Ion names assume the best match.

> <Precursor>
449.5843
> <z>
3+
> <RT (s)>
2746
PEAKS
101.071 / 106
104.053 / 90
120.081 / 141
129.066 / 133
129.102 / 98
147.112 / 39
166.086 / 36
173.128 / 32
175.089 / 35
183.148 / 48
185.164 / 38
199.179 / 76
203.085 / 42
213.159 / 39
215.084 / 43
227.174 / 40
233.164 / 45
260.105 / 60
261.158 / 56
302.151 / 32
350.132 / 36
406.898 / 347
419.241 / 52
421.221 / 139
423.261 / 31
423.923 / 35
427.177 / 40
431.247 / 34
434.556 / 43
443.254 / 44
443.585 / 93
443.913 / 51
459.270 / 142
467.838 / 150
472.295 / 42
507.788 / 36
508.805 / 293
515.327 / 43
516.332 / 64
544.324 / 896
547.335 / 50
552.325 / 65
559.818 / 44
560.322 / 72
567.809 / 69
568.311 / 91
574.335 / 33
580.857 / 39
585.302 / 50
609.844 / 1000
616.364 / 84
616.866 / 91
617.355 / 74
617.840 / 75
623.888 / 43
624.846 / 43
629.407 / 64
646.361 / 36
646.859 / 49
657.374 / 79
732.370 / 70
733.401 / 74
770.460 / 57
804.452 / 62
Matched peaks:
419.241 y_3 +FPR
547.335 y_4 +K
804.452 y_6 +AW
459.270 y_7 2+ +L
508.805 y_8 2+ +V
544.324 y_9 2+ +A
609.844 y_10 2+ +M
406.898 y_10 3+
129.066 b_2 +GA
260.105 b_3 +M
101.071 a_2
443.585 parent-H2O 3+
443.913 parent-NH3 3+
175.089 internal AM-CO
185.164 internal VL-CO
203.085 internal AM
213.159 internal VL
302.151 internal MAV
104.053 imm. M
120.081 imm. F
Assignment: GAMAVLAWKFPR
Confidence in the match: almost certain
Other candidates: none in contention
Modifications: none
Chemical formula: C64H99N17O13S
Calculated monoisotopic mass: 1345.7329 Da
Matched intensity: 59%
Bonds covered: 7 of 11
Observed mass: 1345.731 Da
Order taken from the database: G1-A2, A7-W8, F10-R12

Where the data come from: The technique used to fragment the peptides was HCD. Material: synthetic peptides.